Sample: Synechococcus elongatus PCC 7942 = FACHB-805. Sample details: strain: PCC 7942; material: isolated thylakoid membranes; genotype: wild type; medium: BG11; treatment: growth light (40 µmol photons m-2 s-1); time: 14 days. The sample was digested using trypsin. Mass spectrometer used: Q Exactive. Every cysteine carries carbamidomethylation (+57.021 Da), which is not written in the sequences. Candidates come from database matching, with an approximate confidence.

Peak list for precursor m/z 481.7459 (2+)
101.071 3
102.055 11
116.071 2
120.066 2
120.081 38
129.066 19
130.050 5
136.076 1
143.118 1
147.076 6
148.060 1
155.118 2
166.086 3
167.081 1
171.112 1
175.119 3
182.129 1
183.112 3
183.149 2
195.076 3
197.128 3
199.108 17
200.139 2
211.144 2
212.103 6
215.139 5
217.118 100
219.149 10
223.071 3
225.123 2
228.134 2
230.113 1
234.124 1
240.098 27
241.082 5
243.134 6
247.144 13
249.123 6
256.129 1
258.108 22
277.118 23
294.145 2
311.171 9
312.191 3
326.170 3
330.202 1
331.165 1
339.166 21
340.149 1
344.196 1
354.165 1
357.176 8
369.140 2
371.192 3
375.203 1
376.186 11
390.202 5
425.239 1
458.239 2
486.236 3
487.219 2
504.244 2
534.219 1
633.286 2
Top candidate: EQVFELPT - 99%
Chemical formula: C44H67N9O15
Precursor mass error: +1.6 ppm
Matched intensity: 79%
Backbone bonds with an ion: 6 of 7
Observed mass: 961.477 Da
Cleavage: one end was not made by the enzyme
Marked peaks: Q immonium 101.071, a_1 102.055, y_1 120.066, F immonium 120.081, LP-CO internal 183.149, y_2-H2O 199.108, QV-CO internal 200.139, LP internal 211.144, EL-CO internal 215.139, y_2 217.118, VF-CO internal 219.149, EL-H2O internal 225.123, QV internal 228.134, a_2 230.113, b_2-H2O 240.098, b_2-NH3 241.082, EL internal 243.134, VF internal 247.144, FE-CO internal 249.123, b_2 258.108, FE internal 277.118, y_3-H2O 312.191, y_3 330.202, b_3-H2O 339.166, b_3-NH3 340.149, b_3 357.176, QVF internal 375.203, VFE internal 376.186, FEL internal 390.202, b_4-H2O 486.236, b_4-NH3 487.219, b_4 504.244, b_5 633.286